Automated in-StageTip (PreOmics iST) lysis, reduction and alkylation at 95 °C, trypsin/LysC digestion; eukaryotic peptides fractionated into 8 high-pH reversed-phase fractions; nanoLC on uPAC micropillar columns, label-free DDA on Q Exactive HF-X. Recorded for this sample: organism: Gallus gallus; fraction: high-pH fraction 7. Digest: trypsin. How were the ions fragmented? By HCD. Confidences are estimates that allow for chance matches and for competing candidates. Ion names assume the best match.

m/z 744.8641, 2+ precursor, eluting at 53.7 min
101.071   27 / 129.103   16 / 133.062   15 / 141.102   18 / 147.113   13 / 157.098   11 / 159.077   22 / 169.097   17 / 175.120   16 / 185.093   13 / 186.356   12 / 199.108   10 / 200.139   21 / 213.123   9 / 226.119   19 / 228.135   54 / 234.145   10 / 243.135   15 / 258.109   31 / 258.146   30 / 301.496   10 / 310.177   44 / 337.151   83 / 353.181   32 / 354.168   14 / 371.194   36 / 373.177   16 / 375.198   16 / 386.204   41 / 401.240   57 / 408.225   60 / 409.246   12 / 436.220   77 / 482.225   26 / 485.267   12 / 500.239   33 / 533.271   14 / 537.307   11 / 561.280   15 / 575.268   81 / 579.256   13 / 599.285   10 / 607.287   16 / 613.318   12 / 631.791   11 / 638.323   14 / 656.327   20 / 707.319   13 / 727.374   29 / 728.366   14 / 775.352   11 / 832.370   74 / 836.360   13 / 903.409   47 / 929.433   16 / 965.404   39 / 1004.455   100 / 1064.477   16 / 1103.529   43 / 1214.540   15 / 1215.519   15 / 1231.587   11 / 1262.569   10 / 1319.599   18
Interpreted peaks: y10 = 1004.46, y5 = 575.27, y8 = 832.37, y9 = 903.41, y11 = 1103.53, b4 = 386.20, int(GAE) = 258.11, b3 = 258.15, Imm-Q = 101.07, b2 = 159.08, y12-H2O(2+) = 607.29, y1-H2O = 129.10, y1 = 147.11, y12 = 1231.59, y7 = 775.35, y2 = 234.15
Candidate peptides:
  SAVQVTAGAEPDESK - 0.99
Modified residues: none; Matched intensity: 35%; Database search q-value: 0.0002; From protein: Family with sequence similarity 129 member A (FAM129A, A0A8V0YCB0); Residues: 1107-1121; Peptide ends: one end was not made by the enzyme; Stretches of unproven order: S1-A2, A9-E10, P11-E13